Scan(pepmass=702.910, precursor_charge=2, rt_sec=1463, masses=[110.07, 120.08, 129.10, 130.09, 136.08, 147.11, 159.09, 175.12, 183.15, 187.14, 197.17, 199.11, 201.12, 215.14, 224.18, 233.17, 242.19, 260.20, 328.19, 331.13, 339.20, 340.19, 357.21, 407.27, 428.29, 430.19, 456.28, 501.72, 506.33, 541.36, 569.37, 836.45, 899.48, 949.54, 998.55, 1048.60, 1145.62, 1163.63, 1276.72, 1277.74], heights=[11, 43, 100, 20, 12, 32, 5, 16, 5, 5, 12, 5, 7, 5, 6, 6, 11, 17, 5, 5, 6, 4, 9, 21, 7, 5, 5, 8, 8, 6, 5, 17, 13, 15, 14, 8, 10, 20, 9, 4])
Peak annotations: -
Match: unassigned

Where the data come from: Digestion: trypsin. Measured on Q Exactive.